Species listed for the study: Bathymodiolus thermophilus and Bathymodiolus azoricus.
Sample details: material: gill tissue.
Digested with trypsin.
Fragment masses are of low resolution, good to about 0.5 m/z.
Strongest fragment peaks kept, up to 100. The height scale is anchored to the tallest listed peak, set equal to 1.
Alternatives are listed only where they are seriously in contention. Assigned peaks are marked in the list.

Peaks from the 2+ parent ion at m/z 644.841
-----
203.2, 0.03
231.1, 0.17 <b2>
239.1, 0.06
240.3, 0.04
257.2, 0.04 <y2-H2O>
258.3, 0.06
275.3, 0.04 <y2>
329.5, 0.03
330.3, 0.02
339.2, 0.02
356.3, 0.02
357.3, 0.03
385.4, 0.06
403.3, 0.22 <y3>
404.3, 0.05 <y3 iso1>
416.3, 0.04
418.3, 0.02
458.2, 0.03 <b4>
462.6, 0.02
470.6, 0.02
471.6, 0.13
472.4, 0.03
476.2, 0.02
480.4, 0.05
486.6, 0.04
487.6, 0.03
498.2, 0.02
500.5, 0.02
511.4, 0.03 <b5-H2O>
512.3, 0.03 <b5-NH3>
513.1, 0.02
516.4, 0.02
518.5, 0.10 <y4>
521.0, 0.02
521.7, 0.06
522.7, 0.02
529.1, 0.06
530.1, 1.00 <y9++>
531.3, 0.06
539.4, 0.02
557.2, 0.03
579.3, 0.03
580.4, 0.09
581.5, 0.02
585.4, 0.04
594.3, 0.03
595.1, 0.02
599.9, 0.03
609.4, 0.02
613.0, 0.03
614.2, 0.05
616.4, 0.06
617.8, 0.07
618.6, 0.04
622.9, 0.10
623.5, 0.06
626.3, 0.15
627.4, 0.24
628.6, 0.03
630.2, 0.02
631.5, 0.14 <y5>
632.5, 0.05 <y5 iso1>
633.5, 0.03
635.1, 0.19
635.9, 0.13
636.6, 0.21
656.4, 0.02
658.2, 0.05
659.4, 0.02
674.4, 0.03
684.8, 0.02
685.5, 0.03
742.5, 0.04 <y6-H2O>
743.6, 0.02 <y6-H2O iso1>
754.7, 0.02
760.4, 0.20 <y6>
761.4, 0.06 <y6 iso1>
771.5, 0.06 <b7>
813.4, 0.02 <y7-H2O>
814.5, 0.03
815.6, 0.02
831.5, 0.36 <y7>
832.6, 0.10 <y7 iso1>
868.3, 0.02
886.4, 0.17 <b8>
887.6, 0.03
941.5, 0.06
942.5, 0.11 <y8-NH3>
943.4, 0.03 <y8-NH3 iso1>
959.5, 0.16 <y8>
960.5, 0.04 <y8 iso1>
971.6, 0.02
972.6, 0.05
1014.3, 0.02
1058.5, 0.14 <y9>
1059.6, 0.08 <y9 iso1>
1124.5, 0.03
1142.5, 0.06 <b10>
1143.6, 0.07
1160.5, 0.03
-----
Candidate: TEVQAEIDKQK
Confidence: 0.99
Monoisotopic mass: 1287.6670 Da
Precursor neutral mass: 1287.667 Da
Order not fixed by the main ion series: T1-E2